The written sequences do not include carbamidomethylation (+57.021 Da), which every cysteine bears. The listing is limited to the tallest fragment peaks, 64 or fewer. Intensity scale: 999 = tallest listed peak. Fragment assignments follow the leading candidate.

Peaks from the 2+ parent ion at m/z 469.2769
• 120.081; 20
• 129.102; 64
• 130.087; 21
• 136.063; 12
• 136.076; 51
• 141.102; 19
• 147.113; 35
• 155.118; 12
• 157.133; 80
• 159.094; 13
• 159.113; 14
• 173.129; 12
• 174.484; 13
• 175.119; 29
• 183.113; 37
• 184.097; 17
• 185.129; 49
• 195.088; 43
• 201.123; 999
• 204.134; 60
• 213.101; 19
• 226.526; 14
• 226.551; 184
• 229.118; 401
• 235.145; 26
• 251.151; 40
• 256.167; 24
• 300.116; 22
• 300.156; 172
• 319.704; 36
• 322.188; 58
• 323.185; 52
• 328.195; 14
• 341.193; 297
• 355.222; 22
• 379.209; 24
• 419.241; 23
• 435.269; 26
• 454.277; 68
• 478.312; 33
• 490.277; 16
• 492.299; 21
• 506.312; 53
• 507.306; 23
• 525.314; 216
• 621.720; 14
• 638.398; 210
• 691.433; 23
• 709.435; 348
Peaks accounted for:
- 147.11: y1
- 204.13: y2
- 341.19: y3
- 454.28: y4
- 525.31: y5
- 638.40: y6
- 319.70: y6^2+
- 709.44: y7
- 355.22: y7^2+
- 229.12: b2
- 300.16: b3
- 129.10: y1-18
- 130.09: y1-17
- 323.19: y3-18
- 201.12: a2
- 157.13: internal LA-28
- 185.13: internal LA
- 195.09: internal HG
- 251.15: internal IH
- 256.17: internal ALA
- 322.19: internal AIH
- 379.21: internal AIHG
- 435.27: internal LAIH
Suggested sequence: DLALAIHGK, firm, 99%
Molecular formula: C42H72N12O12; Calculated mass: 936.5393 Da; Error: -0.0 ppm; Share of listed intensity explained: 82%; Measured neutral mass: 936.539 Da

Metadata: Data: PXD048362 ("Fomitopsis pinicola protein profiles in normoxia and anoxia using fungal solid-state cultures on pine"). The origin of the sample is Fomitopsis pinicola. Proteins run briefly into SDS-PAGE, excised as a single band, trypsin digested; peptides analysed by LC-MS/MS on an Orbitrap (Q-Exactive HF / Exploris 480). Enzyme used for proteolysis: trypsin. Measurements were performed with Orbitrap Exploris 480 as the instrument.